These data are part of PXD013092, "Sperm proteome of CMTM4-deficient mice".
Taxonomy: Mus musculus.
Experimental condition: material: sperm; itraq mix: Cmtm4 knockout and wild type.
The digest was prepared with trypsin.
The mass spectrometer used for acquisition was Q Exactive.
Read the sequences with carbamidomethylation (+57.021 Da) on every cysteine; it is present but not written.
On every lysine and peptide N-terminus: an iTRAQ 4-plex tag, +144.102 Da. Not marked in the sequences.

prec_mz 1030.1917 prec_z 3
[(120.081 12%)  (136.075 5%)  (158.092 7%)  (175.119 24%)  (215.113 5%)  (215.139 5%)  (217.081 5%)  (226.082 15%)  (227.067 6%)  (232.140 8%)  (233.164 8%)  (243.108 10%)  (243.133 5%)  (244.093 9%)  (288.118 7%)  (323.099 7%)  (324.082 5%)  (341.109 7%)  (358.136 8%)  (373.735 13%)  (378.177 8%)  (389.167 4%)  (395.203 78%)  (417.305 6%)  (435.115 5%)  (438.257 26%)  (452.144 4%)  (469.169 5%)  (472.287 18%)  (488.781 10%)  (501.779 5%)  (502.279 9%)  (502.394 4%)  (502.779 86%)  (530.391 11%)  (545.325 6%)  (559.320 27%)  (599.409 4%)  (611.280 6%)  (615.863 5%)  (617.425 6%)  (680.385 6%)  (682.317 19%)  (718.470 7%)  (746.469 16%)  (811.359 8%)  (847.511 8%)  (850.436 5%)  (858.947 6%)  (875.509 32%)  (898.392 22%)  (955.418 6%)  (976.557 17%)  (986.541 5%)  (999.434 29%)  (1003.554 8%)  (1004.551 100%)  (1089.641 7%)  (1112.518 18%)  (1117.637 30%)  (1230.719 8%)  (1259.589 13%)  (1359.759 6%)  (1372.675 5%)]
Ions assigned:
* 1004.551 = b6
* 502.779 = b6++
* 395.203 = y3
* 875.509 = b5
* 1117.637 = b7
* 999.434 = y9
* 559.320 = b7++
* 438.257 = b5++
* 175.119 = y1
* 898.392 = y8
* 682.317 = y6
* 1112.518 = y10
* 976.557 = a6
* 746.469 = b4
* 226.082 = internal EN-H2O
* 373.735 = b4++
* 1259.589 = y11
* 120.081 = imm(F)
* 530.391 = b2
* 243.108 = internal NQ
* 244.093 = internal EN
* 847.511 = a5
* 232.140 = y2
* 1230.719 = b8
* 378.177 = y3-NH3
* 358.136 = internal NQD
* 811.359 = y7
* 158.092 = y1-NH3
* 288.118 = internal SEA
* 718.470 = a4
* 1089.641 = a7
* 617.425 = b3
* 611.280 = y5
* 1359.759 = b9
* 417.305 = b1
* 680.385 = b9++
* 858.947 = b12++
* 136.075 = imm(Y)
* 1372.675 = y12
* 215.139 = internal LT
* 615.863 = b8++
* 215.113 = y2-NH3
* 217.081 = internal SE
* 986.541 = b6-H2O
* 850.436 = b12-NH3++
* 243.133 = internal EI
* 389.167 = internal TSEA
* 502.394 = a2
* 599.409 = b3-H2O
Potential peptides:
1. KLSEEEILENQDLFLTSEATDYGR: 99%
Calculated monoisotopic mass: 3087.5492 Da; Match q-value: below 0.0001; Source protein: Reticulocalbin-2 (Rcn2, Q8BP92); Residues: 285-308; Taxon: Mus musculus; Measured neutral mass: 3087.553 Da; Residues whose order the peaks leave open: N10-D12, T20-D21